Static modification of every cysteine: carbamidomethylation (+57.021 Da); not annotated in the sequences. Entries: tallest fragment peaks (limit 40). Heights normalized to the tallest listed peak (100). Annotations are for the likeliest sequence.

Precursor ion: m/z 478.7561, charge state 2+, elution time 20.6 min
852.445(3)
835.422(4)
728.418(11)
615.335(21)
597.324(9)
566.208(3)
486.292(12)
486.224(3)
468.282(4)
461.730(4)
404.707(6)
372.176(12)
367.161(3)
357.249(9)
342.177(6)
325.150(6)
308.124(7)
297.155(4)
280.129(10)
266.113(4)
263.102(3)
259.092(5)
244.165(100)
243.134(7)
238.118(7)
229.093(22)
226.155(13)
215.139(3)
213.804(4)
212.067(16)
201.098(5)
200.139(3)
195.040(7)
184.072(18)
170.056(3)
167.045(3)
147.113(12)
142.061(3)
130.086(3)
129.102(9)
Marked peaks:
y1 +K: 147.113
y2 +P: 244.165
y3 +I: 357.249
y4 +E: 486.292
y5 +E: 615.335
y6 +L: 728.418
b2 +NN: 229.093
b3 +L: 342.177
y1-H2O: 129.102
y1-NH3: 130.086
y2-H2O: 226.155
y4-H2O: 468.282
y5-H2O: 597.324
b2-NH3: 212.067
b3-NH3: 325.150
a2: 201.098
internal-LE-CO: 215.139
internal-LE: 243.134
internal-EE: 259.092
internal-LEE: 372.176
Peptide: NNLEEIPK
How sure: firm, 99%
Molecular formula: C41H69N11O15 | Bond coverage: 6 of 7 | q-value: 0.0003 | Precursor neutral mass: 955.498 Da | Residues whose order the peaks leave open: none

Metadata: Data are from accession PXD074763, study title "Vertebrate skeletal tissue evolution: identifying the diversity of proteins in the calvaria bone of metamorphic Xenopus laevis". The sample material stems from Xenopus laevis. enzyme=trypsin. Peptides were fragmented with HCD and the spectra were recorded on Q Exactive HF-X.